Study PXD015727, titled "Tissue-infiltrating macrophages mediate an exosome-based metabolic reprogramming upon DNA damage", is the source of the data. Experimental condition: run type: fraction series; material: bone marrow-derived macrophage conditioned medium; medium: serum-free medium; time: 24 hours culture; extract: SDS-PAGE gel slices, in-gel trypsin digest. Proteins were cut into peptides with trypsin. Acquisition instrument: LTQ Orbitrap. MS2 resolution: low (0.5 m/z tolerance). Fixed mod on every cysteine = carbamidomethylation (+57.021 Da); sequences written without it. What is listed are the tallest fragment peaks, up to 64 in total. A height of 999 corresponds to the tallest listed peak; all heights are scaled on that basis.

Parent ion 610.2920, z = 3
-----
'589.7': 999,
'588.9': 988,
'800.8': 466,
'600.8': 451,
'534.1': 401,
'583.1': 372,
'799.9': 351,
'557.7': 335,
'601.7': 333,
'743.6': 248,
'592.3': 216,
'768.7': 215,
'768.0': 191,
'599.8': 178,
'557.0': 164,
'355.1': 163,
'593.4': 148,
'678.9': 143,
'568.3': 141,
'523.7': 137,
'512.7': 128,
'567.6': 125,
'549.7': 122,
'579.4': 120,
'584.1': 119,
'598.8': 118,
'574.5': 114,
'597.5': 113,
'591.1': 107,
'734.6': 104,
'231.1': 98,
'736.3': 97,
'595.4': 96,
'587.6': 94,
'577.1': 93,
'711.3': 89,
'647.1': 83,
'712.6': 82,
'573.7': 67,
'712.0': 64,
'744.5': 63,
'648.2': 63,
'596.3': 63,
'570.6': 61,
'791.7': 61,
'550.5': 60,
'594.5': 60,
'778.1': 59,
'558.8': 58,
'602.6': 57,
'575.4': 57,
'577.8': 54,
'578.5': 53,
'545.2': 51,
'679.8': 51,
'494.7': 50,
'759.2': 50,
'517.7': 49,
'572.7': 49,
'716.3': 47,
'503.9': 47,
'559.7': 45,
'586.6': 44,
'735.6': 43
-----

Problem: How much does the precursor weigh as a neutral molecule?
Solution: 1827.854 Da, the result of (m/z minus 1.00728) times 3.

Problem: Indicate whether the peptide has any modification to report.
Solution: Yes, this peptide has oxidation on M8 and oxidation on M11.

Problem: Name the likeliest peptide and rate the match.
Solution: TEIEKLQM(ox)KEM(ox)TCR
Posterior probability: 0.99
Lower-ranked matches: none

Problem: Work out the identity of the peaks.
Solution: 583.1 y4+; 678.9 y10++; 743.6 y11++; 799.9 y12++; 231.1 b2+; 584.1 y4+ iso1

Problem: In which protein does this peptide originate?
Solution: Proteasome subunit alpha type-3 (Psma3, O70435), residues 175 to 188.